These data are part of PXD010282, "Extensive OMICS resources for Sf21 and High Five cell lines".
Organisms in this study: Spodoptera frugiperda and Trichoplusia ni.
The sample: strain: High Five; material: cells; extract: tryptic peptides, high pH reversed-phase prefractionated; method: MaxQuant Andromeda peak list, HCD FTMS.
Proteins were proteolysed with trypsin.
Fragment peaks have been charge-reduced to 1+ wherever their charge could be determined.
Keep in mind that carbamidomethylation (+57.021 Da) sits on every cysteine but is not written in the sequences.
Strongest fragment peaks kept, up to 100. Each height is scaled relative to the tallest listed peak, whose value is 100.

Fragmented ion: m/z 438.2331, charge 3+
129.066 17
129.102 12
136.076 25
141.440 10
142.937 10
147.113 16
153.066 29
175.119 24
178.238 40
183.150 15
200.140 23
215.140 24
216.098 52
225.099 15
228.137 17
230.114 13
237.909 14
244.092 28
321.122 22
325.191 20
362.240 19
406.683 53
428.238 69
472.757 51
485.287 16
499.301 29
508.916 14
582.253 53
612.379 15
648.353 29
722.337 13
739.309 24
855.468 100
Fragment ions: 855.47 (y_8), 428.24 (y_8²⁺), 216.10 (b_2), 499.30 (y_4), 244.09 (internal-GDA), 362.24 (y_3), 147.11 (y_1), 612.38 (y_5), 129.10 (y_1-H2O)
Candidate: TNELGDAIHSKK
Match confidence: 99%
PTMs: none
Chemical formula: C55H93N17O20
Calculated monoisotopic mass: 1311.6783 Da
Precursor error: -0.6 ppm
Share of listed intensity explained: 37%
Cleavages seen: 6 of 11
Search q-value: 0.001
Source protein: Ankyrin-1-like isoform X1 (LOC113497879, A0A7E5VYS0)
Organism: Trichoplusia ni
Neutral mass: 1311.677 Da